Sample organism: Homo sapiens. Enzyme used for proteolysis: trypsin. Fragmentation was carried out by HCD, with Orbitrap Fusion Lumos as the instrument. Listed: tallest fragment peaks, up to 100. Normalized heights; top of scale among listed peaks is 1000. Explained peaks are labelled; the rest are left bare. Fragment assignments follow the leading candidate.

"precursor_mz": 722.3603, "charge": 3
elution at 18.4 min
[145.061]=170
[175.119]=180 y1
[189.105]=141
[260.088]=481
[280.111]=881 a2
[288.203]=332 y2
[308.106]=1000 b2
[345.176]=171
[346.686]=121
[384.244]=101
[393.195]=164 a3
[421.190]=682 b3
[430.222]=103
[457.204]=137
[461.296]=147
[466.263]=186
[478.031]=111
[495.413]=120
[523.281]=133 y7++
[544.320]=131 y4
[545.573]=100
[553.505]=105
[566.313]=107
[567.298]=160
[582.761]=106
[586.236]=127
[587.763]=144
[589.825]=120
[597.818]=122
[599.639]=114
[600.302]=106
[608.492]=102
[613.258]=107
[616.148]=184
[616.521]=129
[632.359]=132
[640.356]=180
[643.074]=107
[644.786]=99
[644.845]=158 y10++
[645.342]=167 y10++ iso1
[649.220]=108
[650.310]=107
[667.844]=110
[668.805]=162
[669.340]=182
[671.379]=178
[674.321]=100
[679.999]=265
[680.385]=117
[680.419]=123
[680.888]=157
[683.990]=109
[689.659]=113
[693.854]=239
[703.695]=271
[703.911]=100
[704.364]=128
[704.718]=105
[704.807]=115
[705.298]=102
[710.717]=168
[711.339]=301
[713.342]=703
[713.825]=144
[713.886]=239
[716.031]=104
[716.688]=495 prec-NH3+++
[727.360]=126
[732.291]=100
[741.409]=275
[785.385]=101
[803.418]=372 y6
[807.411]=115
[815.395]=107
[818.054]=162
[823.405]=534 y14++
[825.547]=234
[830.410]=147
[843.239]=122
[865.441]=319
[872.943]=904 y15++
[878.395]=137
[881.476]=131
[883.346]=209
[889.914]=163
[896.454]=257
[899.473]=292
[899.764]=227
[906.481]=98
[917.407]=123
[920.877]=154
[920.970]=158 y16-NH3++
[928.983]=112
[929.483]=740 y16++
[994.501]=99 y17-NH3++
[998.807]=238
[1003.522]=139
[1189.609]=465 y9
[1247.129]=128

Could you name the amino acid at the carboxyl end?
Arginine, written R.

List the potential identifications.
  C[+57.0215]FIVGADNVGSK[+114.0429]QMQQIR 99%

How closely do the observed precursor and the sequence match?
Computed m/z 722.3579, giving +3.4 ppm error.

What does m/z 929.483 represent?
mz=929.483; ion=y16++; description=the last 16 residues (IVGADNVGSKQMQQIR), charge 2+